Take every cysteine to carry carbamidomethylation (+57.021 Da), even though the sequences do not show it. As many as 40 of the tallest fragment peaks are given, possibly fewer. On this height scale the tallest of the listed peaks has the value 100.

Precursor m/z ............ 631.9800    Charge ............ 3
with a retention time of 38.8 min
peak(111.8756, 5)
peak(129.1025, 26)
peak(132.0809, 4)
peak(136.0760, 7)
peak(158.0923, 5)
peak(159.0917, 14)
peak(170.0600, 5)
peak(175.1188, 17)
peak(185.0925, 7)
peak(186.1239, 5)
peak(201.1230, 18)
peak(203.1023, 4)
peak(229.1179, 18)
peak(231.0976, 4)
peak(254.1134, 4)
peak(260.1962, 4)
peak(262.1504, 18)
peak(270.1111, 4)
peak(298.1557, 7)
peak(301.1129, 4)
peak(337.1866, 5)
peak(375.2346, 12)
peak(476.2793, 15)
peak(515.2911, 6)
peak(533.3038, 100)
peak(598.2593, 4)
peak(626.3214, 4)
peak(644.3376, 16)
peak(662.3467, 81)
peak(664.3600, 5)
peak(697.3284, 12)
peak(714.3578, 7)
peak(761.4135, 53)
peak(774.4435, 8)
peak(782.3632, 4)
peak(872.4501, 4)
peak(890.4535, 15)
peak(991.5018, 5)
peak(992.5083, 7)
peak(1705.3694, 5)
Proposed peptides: {"WKGENVSTTEVEGTLSR at M+1": 0.90}
Modified residues: none; Formula: C80H129N23O30; Calculated monoisotopic mass: 1891.9276 Da; Explained intensity: 84%; Bond coverage: 11 of 16; Protein match: Long-chain fatty acid transport protein 4 (SLC27A4, Q6P1M0); Taxon: Homo sapiens; Order not fixed by the main ion series: W1-K2, G3-V6, S7-T8
Ions assigned: {"b2^2": 158.09, "immonium W": 159.09, "y1": 175.12, "int. TT-18": 185.09, "int. KG": 186.12, "int. LS": 201.12, "int. TT": 203.10, "int. EV": 229.12, "int. TE": 231.10, "y2": 262.15, "b2-17": 298.16, "int. GEN": 301.11, "y3": 375.23, "y4": 476.28, "y5-18": 515.29, "y5": 533.30, "b5-17": 598.26, "y6-18": 644.34, "y6": 662.35, "b6-17": 697.33, "b6": 714.36, "y7": 761.41, "y8-18": 872.45, "y8": 890.45, "y9": 991.50, "y9+i": 992.51}

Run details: Organism(s): Homo sapiens. Proteolysis was carried out with trypsin. Acquired with HCD fragmentation.